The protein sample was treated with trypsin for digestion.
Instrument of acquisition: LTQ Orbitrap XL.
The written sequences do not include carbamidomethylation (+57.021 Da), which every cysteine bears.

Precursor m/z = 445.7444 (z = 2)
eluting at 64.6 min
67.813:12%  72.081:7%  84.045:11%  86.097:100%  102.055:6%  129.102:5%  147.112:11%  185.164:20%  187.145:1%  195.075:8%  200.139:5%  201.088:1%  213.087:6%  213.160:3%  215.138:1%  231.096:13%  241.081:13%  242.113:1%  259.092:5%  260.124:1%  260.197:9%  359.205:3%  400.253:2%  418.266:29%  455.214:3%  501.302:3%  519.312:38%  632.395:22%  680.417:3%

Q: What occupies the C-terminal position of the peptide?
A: Lysine, written K.

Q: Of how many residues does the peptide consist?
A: Its length is 8 residues.

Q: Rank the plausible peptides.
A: EELTGTLK
Estimated confidence: almost certain
Next best: nothing close

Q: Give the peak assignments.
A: L/I immonium 86.097 | y5 519.312 | y4 418.266 | y6 632.395 | a2 231.096 | b2-18 241.081 | E-18 immonium 84.045 | y1 147.112 | y2 260.197 | a1 102.055 | y1-18 129.102 | b2 259.092 | y5-18 501.302 | b4-18 455.214 | y4-18 400.253 | internal TGT 260.124 | internal LT-28 187.145 | internal TGT-18 242.113 | internal LT 215.138

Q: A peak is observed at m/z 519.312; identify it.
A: m/z 519.312 = y5; the last 5 residues (TGTLK), charge 1+.